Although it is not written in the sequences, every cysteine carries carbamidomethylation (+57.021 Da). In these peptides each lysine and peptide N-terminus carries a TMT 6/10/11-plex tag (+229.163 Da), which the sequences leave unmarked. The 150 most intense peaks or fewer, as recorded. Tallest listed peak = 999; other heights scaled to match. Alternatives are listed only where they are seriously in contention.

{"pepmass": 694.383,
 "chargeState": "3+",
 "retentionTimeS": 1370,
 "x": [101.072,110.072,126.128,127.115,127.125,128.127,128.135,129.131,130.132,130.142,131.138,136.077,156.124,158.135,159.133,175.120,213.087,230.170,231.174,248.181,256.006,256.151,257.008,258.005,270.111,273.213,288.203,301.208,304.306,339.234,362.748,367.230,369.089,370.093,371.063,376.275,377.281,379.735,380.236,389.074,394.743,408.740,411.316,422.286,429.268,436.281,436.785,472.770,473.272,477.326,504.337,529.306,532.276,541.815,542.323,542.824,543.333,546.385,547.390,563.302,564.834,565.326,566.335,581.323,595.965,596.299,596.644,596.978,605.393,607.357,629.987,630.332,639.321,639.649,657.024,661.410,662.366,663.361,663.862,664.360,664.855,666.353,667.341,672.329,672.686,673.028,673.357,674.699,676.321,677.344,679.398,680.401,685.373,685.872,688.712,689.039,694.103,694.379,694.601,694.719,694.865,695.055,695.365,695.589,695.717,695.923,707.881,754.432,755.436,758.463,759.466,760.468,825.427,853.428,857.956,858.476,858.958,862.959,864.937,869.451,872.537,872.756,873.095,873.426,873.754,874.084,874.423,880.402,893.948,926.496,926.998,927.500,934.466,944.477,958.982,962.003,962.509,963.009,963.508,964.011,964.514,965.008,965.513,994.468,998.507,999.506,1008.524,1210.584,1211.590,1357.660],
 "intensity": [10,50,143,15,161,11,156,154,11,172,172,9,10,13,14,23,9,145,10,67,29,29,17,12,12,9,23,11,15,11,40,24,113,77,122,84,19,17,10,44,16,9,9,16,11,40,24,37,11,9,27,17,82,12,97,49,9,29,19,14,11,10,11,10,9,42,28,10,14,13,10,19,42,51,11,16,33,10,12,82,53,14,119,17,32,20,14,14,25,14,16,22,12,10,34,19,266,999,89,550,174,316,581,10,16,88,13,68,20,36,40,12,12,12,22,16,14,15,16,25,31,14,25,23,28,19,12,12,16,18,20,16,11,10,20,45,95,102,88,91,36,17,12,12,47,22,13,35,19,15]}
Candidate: HKFPDEDSYQK, very strong, 99%
Calculated mass: 2080.1198 Da | Intensity explained: 50% | Backbone bonds with an ion: 9 of 10 | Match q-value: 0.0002 | From protein: Phosphofurin acidic cluster sorting protein 1 (Pacs1, O88588) | Position in protein: 732-742 | Protein's organism: Rattus norvegicus
Fragment matches:
376.275  y1
504.337  y2
754.432  y4
869.451  y5
998.507  y6
1210.584  y8
1357.660  y9
857.956  y10^2
367.230  b1
362.748  b2^2
436.281  b3^2
542.323  b5^2
664.360  b7^2
707.881  b8^2
853.428  b10^2
339.234  a1
688.712  parent-NH3^3
694.379  parent^3
101.072  imm. Q
110.072  imm. H
136.077  imm. Y
230.170  cleaved tag
126.128  reporter
127.125  reporter
128.127  reporter
128.135  reporter
129.131  reporter
130.132  reporter
130.142  reporter
131.138  reporter
231.174  cleaved tag isotope
377.281  y1 isotope
436.785  b3^2 isotope
542.824  b5^2 isotope
694.719  parent^3 isotope
695.055  parent^3 2nd isotope
755.436  y4 isotope
999.506  y6 isotope
1211.590  y8 isotope

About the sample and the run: The sample was prepared from Rattus norvegicus. Cleaved with trypsin. Setup: Q Exactive HF, HCD.